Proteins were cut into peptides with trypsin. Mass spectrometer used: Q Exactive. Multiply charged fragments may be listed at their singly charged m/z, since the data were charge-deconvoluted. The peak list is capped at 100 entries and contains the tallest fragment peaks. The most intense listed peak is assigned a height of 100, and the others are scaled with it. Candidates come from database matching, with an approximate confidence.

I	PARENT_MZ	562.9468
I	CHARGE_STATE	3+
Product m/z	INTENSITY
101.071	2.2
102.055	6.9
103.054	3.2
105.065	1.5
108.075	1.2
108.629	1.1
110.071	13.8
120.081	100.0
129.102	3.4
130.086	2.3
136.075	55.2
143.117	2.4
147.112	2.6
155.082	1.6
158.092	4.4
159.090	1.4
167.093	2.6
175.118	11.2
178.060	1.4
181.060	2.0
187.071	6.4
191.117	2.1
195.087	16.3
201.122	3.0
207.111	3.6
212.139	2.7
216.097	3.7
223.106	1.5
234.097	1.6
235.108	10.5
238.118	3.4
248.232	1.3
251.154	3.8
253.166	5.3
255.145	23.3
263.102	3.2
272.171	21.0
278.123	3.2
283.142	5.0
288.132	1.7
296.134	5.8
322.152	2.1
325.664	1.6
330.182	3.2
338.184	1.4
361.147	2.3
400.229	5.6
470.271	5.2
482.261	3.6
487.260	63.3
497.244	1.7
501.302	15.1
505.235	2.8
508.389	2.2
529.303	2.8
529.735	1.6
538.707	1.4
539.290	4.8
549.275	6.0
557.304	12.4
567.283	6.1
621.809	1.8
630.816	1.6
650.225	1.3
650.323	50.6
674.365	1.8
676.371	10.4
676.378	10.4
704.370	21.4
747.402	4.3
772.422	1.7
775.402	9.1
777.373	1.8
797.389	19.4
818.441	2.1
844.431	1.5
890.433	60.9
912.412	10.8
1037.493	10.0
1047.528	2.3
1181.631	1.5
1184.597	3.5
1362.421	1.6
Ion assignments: 175.118 (y1 +R); 272.171 (y2 +P); 400.229 (y3 +Q); 487.260 (y4 +S); 650.323 (y5 +Y); 325.664 (y5 2+); 797.389 (y6 +F); 912.412 (y7 +D); 470.271 (b4); 557.304 (b5 +S); 704.370 (b6 +F); 775.402 (b7 +A); 890.433 (b8 +D); 1037.493 (b9 +F); 158.092 (y1-NH3); 255.145 (y2-NH3); 253.166 (b2-NH3); 539.290 (b5-H2O); 529.303 (a5); 676.378 (a6); 187.071 (internal-AD); 207.111 (internal-SF-CO); 216.097 (internal-SQ); 235.108 (internal-SF); 263.102 (internal-DF); 101.071 (imm(Q)); 102.055 (imm(E)); 120.081 (imm(F)); 136.075 (imm(Y))
Top hit: IRAESFADFYSQPR
Est. probability: 0.99
Close rivals: n/a
Formula: C76H111N21O23; Calculated monoisotopic mass: 1685.8162 Da; Matched intensity: 75%; Bond coverage: 10 of 13; Neutral mass: 1685.819 Da